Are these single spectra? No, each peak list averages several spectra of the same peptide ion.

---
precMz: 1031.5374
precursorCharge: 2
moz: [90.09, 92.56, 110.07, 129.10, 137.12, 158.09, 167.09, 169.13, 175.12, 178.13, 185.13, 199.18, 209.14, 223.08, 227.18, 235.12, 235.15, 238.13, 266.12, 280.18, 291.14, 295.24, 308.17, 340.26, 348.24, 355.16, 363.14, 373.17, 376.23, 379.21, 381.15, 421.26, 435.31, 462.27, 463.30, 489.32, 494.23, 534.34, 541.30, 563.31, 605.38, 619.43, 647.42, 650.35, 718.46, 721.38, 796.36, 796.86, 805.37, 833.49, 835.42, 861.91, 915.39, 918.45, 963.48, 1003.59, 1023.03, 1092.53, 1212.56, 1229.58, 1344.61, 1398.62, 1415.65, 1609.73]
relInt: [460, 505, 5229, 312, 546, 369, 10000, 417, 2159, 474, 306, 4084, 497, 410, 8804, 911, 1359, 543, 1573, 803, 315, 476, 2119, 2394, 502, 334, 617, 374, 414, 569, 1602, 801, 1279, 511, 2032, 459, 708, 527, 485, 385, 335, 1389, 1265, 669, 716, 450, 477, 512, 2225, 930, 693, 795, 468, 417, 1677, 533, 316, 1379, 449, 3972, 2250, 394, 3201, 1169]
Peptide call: ILILH[Carbamidomethyl]ADHEQNASTSTVR (confident)
Mods: carbamidomethylation on H5 | Formula: C87H144N28O30 | Theoretical neutral mass: 2061.0603 Da | Matched intensity: 71% | Bond coverage: 14 of 17
Labelled peaks: {"110.07": "Imm-H", "158.09": "y1-NH3", "175.12": "y1", "199.18": "a2", "227.18": "b2", "238.13": "int H[Carbamidomethyl]A-CO", "266.12": "int H[Carbamidomethyl]A", "280.18": "int LH[Carbamidomethyl]-CO", "308.17": "int LH[Carbamidomethyl]", "340.26": "b3", "379.21": "int LH[Carbamidomethyl]A", "381.15": "int H[Carbamidomethyl]AD", "421.26": "int ILH[Carbamidomethyl]", "462.27": "y4", "494.23": "int LH[Carbamidomethyl]AD", "534.34": "int LILH[Carbamidomethyl]", "541.30": "b9-H2O(2+)", "563.31": "y5", "619.43": "a5", "647.42": "b5", "650.35": "y6", "718.46": "b6", "721.38": "y7", "796.36": "y14-H2O(2+)", "796.86": "y14-NH3(2+)", "805.37": "y14(2+)", "833.49": "b7", "835.42": "y8", "861.91": "y15(2+)", "918.45": "y16(2+)", "963.48": "y9", "1023.03": "prec-NH3(2+)", "1092.53": "y10", "1212.56": "y11-NH3", "1229.58": "y11", "1344.61": "y12", "1398.62": "y13-NH3", "1415.65": "y13", "1609.73": "y14"}

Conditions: Taxonomy: Escherichia coli. The method of fragmentation was HCD.